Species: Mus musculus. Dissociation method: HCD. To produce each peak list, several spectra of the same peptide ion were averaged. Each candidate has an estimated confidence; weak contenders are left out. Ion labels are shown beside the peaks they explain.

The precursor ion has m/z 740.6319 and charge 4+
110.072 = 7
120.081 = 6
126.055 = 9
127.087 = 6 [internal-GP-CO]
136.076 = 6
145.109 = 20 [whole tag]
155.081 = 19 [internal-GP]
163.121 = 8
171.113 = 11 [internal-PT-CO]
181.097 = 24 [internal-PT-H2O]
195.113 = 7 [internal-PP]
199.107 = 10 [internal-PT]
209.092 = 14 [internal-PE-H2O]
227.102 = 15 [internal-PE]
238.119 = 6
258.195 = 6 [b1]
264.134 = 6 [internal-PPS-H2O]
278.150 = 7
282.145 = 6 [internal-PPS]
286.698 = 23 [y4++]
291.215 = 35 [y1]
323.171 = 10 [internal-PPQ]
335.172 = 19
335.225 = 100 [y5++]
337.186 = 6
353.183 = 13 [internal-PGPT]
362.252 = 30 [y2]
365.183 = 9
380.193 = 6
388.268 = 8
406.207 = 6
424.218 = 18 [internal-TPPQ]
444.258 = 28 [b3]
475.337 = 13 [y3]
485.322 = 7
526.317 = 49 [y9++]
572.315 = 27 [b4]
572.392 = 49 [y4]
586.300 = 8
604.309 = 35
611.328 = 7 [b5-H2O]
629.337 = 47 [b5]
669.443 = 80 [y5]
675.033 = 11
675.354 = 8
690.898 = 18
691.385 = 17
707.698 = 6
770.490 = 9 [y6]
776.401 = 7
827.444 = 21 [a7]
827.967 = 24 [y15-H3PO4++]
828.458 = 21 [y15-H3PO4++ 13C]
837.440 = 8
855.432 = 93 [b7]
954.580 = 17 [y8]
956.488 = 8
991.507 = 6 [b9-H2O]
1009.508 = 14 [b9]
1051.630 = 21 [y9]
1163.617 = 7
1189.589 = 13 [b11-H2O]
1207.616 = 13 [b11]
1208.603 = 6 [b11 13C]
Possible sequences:
- (+144.10)-LGEQGPEPGPTPPQT(+79.97)PTPPSTPPLAK(+144.10) 70%
- (+144.10)-LGEQGPEPGPTPPQTPT(+79.97)PPSTPPLAK(+144.10) 30%
Localization is not certain.